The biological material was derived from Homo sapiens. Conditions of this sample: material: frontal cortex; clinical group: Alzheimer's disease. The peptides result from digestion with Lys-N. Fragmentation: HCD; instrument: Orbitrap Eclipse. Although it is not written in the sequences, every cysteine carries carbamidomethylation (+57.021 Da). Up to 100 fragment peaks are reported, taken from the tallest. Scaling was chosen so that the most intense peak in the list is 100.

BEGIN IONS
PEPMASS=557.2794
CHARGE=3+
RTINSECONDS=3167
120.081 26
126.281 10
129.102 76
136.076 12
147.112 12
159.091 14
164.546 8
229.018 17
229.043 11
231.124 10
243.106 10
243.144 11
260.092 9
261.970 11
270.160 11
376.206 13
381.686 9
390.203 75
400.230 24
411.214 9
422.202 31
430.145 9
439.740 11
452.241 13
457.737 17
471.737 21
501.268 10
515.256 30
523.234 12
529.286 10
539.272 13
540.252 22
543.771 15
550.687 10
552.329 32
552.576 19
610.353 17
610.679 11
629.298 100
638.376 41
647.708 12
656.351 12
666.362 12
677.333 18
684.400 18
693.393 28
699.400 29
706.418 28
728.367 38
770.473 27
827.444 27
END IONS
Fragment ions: 120.081 = imm(F) | 159.091 = imm(W) | 400.230 = y4 | 422.202 = b6++ | 452.241 = b3 | 471.737 = b7++ | 515.256 = y5 | 629.298 = y6 | 728.367 = y7 | 827.444 = y8
Match: KHWPFM[Oxidation]VVNDAGRP
Estimated confidence: very likely, 90%
Modifications: oxidation on M6
Monoisotopic mass: 1668.8195 Da
Error: -1.9 ppm
Explained intensity: 30%
Bonds covered: 6 of 13
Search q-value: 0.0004
Measured neutral mass: 1668.816 Da
Order taken from the database: K1-W3, P4-M6, A11-P14